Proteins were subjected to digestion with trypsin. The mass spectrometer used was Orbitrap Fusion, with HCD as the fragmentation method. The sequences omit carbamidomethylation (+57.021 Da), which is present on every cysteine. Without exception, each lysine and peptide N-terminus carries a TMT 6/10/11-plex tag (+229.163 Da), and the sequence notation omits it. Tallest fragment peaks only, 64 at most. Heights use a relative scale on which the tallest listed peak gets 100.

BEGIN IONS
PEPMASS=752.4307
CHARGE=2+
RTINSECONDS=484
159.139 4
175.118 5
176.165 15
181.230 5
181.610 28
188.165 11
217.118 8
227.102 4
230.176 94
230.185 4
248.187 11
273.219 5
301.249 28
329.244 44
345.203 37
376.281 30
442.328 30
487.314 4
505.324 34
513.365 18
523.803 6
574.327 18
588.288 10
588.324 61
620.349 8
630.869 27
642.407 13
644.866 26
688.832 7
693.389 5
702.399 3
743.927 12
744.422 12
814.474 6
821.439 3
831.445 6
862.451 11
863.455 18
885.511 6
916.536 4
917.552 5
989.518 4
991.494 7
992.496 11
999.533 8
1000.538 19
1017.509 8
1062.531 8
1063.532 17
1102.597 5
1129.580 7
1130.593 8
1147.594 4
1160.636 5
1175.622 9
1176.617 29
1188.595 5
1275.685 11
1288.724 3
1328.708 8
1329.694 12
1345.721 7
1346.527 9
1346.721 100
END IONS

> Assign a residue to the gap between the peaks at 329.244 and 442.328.
Observed difference: 113.084. Matching residue: leucine or isoleucine (L/I). Residue mass: 113.084.

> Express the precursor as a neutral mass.
With 1.00728 as the proton mass, (m/z − 1.00728) × 2 = 1502.847 Da.

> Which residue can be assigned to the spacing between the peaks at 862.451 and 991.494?
It works out to 129.043, which fits glutamate (E) (residue mass 129.043).

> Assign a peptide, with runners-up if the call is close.
- VLAEGNADEK - 0.99

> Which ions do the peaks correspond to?
a1 301.249
b1 329.244
y1 376.281
b2 442.328
y2-H2O 487.314
y2 505.324
b3 513.365
y9++ 588.324
y3 620.349
b4 642.407
p-NH3++ 743.927
p-NH3++ 13C 744.422
y6 862.451
y7 991.494
b8 999.533
y8 1062.531
y9 1175.622

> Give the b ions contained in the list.
b1, b2, b3, b4 and b8.

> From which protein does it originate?
D-alanyl-D-alanine carboxypeptidase DacC (dacC, P08506), residues 52 to 61.

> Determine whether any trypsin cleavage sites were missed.
Missed sites: 0.

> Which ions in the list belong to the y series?
y1, y2, y3, y6, y7, y8 and y9.